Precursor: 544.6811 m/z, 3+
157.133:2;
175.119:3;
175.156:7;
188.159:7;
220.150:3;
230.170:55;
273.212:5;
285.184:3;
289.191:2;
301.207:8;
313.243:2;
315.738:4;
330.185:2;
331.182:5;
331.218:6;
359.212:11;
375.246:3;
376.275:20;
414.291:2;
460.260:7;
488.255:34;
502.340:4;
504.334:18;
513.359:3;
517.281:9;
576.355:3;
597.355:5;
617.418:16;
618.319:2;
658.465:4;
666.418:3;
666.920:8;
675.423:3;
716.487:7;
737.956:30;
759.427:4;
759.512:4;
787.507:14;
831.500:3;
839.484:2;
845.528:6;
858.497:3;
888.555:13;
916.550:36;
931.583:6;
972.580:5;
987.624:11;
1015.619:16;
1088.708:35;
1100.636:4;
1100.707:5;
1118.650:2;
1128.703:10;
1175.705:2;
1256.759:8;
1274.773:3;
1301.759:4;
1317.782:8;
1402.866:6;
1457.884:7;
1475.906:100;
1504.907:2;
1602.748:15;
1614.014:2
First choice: [TMT6plex]-AK[TMT6plex]EEVLQK[TMT6plex], 0.99
Molecular formula: C65[13C]12H133N14[15N]3O20; Calculated mass: 1631.0226 Da; Protein match: Utrophin (Utrn, E9Q6R7)
Peak assignments:
- intact tag, 230.170
- a1+, 273.212
- b1+, 301.207
- y1+, 376.275
- y2+, 504.334
- y3+, 617.418
- b2+, 658.465
- y7++, 666.418
- y4+, 716.487
- a3+, 759.512
- b3+, 787.507
- y5+, 845.528
- a4+, 888.555
- b4+, 916.550
- a5+, 987.624
- b5+, 1015.619
- a6+, 1100.707
- b6+, 1128.703
- b7+, 1256.759

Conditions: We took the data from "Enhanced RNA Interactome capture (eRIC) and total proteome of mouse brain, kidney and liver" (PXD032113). Sample species: Mus musculus. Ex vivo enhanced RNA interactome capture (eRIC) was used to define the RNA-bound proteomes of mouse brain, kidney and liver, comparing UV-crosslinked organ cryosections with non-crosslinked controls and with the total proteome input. The proteins had been digested by trypsin. Tandem mass spectra were obtained on Orbitrap Fusion Lumos.